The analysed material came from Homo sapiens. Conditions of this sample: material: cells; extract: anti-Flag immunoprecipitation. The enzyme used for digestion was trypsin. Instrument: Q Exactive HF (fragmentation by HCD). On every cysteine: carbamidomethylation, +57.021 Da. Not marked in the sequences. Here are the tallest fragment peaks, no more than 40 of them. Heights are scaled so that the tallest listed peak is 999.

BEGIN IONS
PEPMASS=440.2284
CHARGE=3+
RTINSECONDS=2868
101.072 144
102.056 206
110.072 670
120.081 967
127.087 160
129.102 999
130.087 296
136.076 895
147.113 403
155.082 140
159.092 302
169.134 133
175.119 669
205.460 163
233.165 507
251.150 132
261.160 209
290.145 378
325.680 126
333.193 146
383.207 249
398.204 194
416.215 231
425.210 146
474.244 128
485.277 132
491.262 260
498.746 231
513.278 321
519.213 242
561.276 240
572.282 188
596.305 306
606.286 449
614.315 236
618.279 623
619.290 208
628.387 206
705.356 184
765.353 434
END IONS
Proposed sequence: KGETPTVDGTWK (99%)
Formula: C58H91N15O20
Calculated mass: 1317.6565 Da
Precursor error: +5.2 ppm
Share of listed intensity explained: 33%
Cleavages seen: 6 of 11
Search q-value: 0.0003
Source protein: Interferon-stimulated 20 kDa exonuclease-like 2 (ISG20L2, Q9H9L3)
Residues: 61-72
Organism: Homo sapiens
Measured neutral mass: 1317.663 Da
Residues the ladder does not order: K1-T4, P5-T6, G9-T10
Assignments: 102.056 [imm. E], 129.102 [y1-H2O], 130.087 [y1-NH3], 147.113 [y1], 159.092 [imm. W], 333.193 [y2], 398.204 [b4-H2O], 416.215 [b4], 491.262 [y4], 596.305 [b6-H2O], 606.286 [y5], 614.315 [b6], 705.356 [y6]